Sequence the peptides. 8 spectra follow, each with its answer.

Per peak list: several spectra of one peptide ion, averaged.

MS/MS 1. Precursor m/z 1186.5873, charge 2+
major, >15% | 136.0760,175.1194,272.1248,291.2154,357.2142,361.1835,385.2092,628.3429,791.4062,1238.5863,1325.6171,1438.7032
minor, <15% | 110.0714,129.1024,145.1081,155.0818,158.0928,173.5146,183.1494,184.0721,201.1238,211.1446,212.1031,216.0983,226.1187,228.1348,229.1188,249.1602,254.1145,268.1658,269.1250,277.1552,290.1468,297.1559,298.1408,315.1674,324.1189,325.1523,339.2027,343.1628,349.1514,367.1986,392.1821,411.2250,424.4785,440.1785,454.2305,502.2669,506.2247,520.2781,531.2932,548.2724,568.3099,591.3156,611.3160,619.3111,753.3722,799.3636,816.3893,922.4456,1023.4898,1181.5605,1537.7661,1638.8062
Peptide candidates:
  [iTRAQ4plex]-DLYANNVLSGGTTMYPGIADR - 0.99
Formula: C100[13C]3H162N27[15N]O34S
Interpreted peaks:
- y(6), 628.3429
- y(1), 175.1194
- y(13), 1325.6171
- y(14), 1438.7032
- y(12), 1238.5863
- y(7), 791.4062
- Y immonium, 136.0760
- y(3), 361.1835
- internal-VLSG, 357.2142
- internal-PGIA, 339.2027
- y(8), 922.4456
- y(11), 1181.5605
- y(15), 1537.7661
- y(6)-NH3, 611.3160
- y(9), 1023.4898
- tag ion, 145.1081
- internal-GGT, 216.0983
- internal-LS, 201.1238
- internal-PG, 155.0818
- y(5), 531.2932
- internal-PGIAD, 454.2305
- y(2), 290.1468
- internal-LY, 277.1552
- y(1)-NH3, 158.0928
- internal-PGI, 268.1658
- internal-YAN, 349.1514
- internal-LSGG, 315.1674
- internal-LY-CO, 249.1602

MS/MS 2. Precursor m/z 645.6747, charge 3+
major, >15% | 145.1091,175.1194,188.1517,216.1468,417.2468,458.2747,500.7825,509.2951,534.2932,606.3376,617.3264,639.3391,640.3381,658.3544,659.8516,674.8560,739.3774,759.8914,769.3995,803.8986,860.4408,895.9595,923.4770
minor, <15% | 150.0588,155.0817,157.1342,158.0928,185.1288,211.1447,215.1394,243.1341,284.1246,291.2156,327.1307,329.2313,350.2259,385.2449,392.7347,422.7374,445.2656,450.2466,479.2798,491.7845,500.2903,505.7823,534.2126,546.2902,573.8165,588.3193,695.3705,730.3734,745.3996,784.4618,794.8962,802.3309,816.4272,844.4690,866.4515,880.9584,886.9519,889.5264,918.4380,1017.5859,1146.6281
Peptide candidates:
  [iTRAQ4plex]-ALEEAMEQK[iTRAQ4plex]AELER - 0.99
Formula: C76[13C]6H139N21[15N]2O28S
Interpreted peaks:
- y(1), 175.1194
- y(13) 2+, 860.4408
- b(5), 658.3544
- b(1), 216.1468
- y(11) 2+, 739.3774
- tag ion, 145.1091
- y(10) 2+, 674.8560
- y(12) 2+, 803.8986
- a(1), 188.1517
- y(7) 2+, 509.2951
- b(3), 458.2747
- b(5)-H2O, 640.3381
- y(5), 617.3264
- b(11) 2+, 759.8914
- y(3), 417.2468
- b(9) 2+, 659.8516
- y(9) 2+, 639.3391
- y(7)-NH3 2+, 500.7825
- b(2), 329.2313
- y(6) 2+, 445.2656
- b(10) 2+, 695.3705
- y(6), 889.5264
- y(4), 546.2902
- y(8), 1146.6281
- y(8) 2+, 573.8165
- internal-LE, 243.1341
- internal-LE-CO, 215.1394
- b(7), 918.4380
- y(7), 1017.5859
- y(1)-NH3, 158.0928
- b(13) 2+, 880.9584
- b(12) 2+, 816.4272
- y(11)-H2O 2+, 730.3734
- y(7)-H2O 2+, 500.2903
- y(12)-H2O 2+, 794.8962

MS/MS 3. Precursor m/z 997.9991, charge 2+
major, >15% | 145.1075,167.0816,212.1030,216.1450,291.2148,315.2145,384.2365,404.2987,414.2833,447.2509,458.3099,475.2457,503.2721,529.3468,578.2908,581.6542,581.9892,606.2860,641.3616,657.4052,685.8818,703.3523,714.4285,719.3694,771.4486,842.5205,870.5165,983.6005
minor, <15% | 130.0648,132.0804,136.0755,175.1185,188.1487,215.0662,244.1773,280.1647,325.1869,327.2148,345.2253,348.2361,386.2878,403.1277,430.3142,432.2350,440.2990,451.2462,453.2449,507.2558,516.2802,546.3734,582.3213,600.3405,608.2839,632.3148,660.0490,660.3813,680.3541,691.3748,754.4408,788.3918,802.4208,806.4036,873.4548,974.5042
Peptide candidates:
  [iTRAQ4plex]-AVC[Carbamidomethyl]MLSNTTAVAEAWAR - 0.99
Formula: C82[13C]3H139N24[15N]O26S2
Interpreted peaks:
- b(4), 606.2860
- b(3), 475.2457
- y(4), 503.2721
- tag ion, 145.1075
- a(4), 578.2908
- b(5), 719.3694
- a(3), 447.2509
- y(6), 703.3523
- b(1), 216.1450
- b(2), 315.2145
- y(5), 632.3148
- y(8), 873.4548
- y(9), 974.5042
- y(3), 432.2350
- y(7), 802.4208
- a(1), 188.1487
- b(6)-H2O, 788.3918
- b(6), 806.4036
- a(5), 691.3748
- y(1), 175.1185

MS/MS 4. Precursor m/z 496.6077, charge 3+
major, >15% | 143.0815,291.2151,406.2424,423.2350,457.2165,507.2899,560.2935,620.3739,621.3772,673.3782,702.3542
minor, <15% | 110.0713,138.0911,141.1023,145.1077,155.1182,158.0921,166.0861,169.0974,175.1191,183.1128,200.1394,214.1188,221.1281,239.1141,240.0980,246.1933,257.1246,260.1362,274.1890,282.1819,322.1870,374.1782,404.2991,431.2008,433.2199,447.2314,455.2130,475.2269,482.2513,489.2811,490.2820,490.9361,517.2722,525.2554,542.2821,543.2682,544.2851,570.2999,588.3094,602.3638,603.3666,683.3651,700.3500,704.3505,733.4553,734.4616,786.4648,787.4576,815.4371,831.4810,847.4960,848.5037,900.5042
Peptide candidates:
  [iTRAQ4plex]-DNTINLIHTFR - 0.99
Formula: C63[13C]3H106N19[15N]O19
Interpreted peaks:
- y(4), 560.2935
- b(5), 702.3542
- b(3)-H2O, 457.2165
- y(3), 423.2350
- y(5), 673.3782
- b(6), 815.4371
- b(4), 588.3094
- b(3), 475.2269
- y(4)-H2O, 542.2821
- H immonium, 110.0713
- b(4)-H2O, 570.2999
- y(7), 900.5042
- y(1), 175.1191
- tag ion, 145.1077
- y(6), 786.4648
- y(2), 322.1870
- a(3), 447.2314
- b(2), 374.1782
- b(1), 260.1362
- precursor-NH3 3+, 490.9361
- y(1)-NH3, 158.0921
- y(4)-NH3, 543.2682
- y(6) iso1, 787.4576
- internal-HT, 239.1141

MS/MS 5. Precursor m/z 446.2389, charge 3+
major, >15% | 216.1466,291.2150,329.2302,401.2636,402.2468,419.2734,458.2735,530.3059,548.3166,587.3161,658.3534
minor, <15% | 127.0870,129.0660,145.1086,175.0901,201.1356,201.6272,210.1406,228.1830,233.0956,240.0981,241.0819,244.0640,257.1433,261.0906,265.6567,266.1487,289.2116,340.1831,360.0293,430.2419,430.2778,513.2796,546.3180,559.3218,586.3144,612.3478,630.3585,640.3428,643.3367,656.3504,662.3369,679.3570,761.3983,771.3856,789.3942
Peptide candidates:
  [iTRAQ4plex]-ALEEAMEQK[iTRAQ4plex] - 0.99
Formula: C51[13C]6H97N13[15N]2O19S
Interpreted peaks:
- b(5), 658.3534
- b(4), 587.3161
- y(1), 291.2150
- y(2)-NH3, 402.2468
- b(3), 458.2735
- y(3)-H2O, 530.3059
- y(3), 548.3166
- y(2), 419.2734
- b(2), 329.2302
- y(2)-H2O, 401.2636
- b(1), 216.1466
- y(4), 679.3570
- b(6), 789.3942
- tag ion, 145.1086
- a(4), 559.3218
- a(3), 430.2778
- internal-ME, 261.0906
- b(5)-H2O, 640.3428
- internal-ME-CO, 233.0956
- a(5), 630.3585
- y(2)-NH3 2+, 201.6272
- y(3)-H2O 2+, 265.6567
- y(4) 2+, 340.1831
- y(2) 2+, 210.1406
- a(6), 761.3983
- y(4)-NH3, 662.3369
- y(3)-NH3 2+, 266.1487
- b(6)-H2O, 771.3856

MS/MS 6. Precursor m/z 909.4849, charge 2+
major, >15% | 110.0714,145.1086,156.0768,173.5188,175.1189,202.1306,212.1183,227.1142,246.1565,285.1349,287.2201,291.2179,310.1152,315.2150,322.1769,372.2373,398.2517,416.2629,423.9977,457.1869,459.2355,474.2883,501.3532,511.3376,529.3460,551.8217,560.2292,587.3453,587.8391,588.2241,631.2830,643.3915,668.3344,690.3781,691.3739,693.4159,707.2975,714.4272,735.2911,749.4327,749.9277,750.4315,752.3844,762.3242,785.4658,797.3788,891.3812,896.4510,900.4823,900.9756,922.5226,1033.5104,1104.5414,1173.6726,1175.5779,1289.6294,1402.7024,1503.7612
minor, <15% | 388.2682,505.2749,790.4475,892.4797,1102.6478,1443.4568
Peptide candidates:
  [iTRAQ4plex]-GITINAAHVEYSTAAR - 0.99
Formula: C76[13C]3H128N23[15N]O25
Interpreted peaks:
- y(12), 1289.6294
- b(3), 416.2629
- b(3)-H2O, 398.2517
- y(10), 1104.5414
- y(9), 1033.5104
- H immonium, 110.0714
- b(5), 643.3915
- b(2), 315.2150
- precursor-NH3 2+, 900.9756
- y(8), 896.4510
- y(11), 1175.5779
- a(2), 287.2201
- y(1), 175.1189
- y(7), 797.3788
- b(7), 785.4658
- b(6), 714.4272
- b(1), 202.1306
- b(4), 529.3460
- y(13), 1402.7024
- tag ion, 145.1086
- y(6), 668.3344
- b(4)-H2O, 511.3376
- a(4), 501.3532
- y(14), 1503.7612
- b(8), 922.5226
- y(14) 2+, 752.3844
- precursor-H2O 2+, 900.4823
- y(2), 246.1565
- y(5), 505.2749
- a(3), 388.2682

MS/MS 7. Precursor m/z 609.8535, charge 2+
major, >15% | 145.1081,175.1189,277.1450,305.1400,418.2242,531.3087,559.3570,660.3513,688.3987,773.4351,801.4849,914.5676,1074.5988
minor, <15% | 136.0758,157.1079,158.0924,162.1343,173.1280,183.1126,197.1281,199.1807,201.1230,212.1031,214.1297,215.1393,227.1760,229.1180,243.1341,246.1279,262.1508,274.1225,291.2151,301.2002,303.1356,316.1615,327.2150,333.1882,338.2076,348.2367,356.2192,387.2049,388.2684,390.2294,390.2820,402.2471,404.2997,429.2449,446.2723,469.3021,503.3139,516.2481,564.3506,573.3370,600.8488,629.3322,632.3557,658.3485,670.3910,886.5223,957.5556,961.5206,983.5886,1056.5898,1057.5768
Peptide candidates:
  [iTRAQ4plex]-C[Carbamidomethyl]LIEILASR - 0.99
Formula: C50[13C]3H95N14[15N]O15S
Interpreted peaks:
- y(8), 914.5676
- y(6), 688.3987
- y(7), 801.4849
- b(4), 660.3513
- b(1), 305.1400
- y(5), 559.3570
- a(1), 277.1450
- b(2), 418.2242
- y(1), 175.1189
- b(3), 531.3087
- b(5), 773.4351
- tag ion, 145.1081
- y(4), 446.2723
- y(1)-NH3, 158.0924
- y(3), 333.1882
- precursor-H2O 2+, 600.8488
- a(3), 503.3139
- a(2), 390.2294
- internal-IE, 243.1341
- internal-LIE, 356.2192
- b(6), 886.5223
- y(3)-NH3, 316.1615
- internal-LI-CO, 199.1807
- y(6)-H2O, 670.3910
- y(2), 262.1508
- internal-LI, 227.1760
- y(4)-NH3, 429.2449
- internal-IE-CO, 215.1393
- a(4), 632.3557
- internal-LIEI, 469.3021
- b(7), 957.5556
- internal-LIE-H2O, 338.2076
- y(1)-H2O, 157.1079

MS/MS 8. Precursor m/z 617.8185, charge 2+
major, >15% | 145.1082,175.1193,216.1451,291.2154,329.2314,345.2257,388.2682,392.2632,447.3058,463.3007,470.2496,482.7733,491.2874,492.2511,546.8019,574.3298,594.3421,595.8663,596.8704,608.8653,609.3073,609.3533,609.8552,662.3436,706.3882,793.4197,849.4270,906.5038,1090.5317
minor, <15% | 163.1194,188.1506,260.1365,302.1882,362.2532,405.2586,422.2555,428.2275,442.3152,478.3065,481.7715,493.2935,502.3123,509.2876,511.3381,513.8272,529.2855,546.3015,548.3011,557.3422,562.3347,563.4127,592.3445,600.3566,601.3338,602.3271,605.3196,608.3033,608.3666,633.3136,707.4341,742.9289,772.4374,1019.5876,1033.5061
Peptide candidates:
  [iTRAQ4plex]-GGPNYQEGLR - 0.90
Formula: C50[13C]3H83N16[15N]O17
Interpreted peaks:
- tag ion, 145.1082
- precursor-NH3 2+, 609.3073
- y(1), 175.1193
- y(3), 345.2257
- b(4), 470.2496
- b(5), 633.3136
- y(5), 602.3271
- y(9), 1033.5061
- a(5), 605.3196

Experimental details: The sample was sourced from Plasmodium falciparum. Fragmentation type: HCD.